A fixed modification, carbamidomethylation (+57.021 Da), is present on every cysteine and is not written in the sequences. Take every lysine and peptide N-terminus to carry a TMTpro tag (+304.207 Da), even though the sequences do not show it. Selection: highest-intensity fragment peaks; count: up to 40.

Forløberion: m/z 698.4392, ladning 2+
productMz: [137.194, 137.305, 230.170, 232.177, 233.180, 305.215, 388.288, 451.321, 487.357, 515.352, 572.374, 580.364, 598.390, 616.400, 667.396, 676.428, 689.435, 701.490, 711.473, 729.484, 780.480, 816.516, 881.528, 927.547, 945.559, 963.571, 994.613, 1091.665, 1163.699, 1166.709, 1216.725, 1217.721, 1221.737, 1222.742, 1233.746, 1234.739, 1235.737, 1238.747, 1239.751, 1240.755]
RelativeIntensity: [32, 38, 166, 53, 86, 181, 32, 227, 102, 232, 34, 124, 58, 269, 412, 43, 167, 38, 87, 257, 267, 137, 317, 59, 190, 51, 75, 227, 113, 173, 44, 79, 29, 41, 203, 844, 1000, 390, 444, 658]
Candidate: PLTLSEK
How sure: 0.99
Also possible: nothing close
PTMs: only the fixed ones
Elemental formula: C51[13C]14H112N10[15N]4O18
Explained intensity: 40%
Bond coverage: 6 of 6
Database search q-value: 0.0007
Source protein: Aconitate hydratase, mitochondrial (Aco2, Q99KI0)
Species: Mus musculus
Residues whose order the peaks leave open: none
Peak identities: 667.396 is y3, 881.528 is y5, 616.400 is b3, 780.480 is y4, 729.484 is b4, 515.352 is b2, 451.321 is y1, 945.559 is b6, 305.215 is whole tag, 689.435 is p-H2O++, 816.516 is b5, 580.364 is y2, 487.357 is a2, 711.473 is b4-H2O, 994.613 is y6, 927.547 is b6-H2O, 598.390 is b3-H2O, 701.490 is a4

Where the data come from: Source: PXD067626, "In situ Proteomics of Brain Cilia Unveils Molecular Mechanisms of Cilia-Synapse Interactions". The sample is from Mus musculus. Experimental condition: extract: streptavidin-enriched biotinylated proteins; fraction: fraction 8. Enzymatic digestion was performed using trypsin. Acquired with HCD fragmentation.